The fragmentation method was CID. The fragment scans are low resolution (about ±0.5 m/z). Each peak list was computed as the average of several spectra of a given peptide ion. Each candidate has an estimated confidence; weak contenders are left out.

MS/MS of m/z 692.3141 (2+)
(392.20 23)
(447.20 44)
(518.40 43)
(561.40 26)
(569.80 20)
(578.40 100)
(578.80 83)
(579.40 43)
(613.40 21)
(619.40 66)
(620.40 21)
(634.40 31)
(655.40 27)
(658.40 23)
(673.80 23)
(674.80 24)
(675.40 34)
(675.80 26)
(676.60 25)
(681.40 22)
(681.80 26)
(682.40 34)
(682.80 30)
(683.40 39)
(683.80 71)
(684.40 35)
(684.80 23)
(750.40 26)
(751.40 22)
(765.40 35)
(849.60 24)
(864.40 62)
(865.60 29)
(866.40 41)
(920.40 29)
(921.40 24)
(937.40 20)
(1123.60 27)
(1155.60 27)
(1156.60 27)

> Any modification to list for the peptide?
Nope.

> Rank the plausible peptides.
{"DIYQNMTAGENK": "almost certain"}

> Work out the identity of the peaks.
ion	m/z
b3	392.20
y4	447.20
y5	518.40
y10++	578.40
y6	619.40
y6 isotope	620.40
b5	634.40
p-H2O++	683.40
y7	750.40
b6	765.40
y8	864.40
y8 isotope	865.60
b7	866.40
b8-NH3	920.40
b8	937.40
b10	1123.60
y10	1155.60

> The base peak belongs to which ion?
Peak at m/z 578.40, assigned y10++: the last 10 residues (YQNMTAGENK), charge 2+.

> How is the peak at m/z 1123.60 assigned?
m/z 1123.60 is assigned as b10, that is, the first 10 residues (DIYQNMTAGE), charge 1+.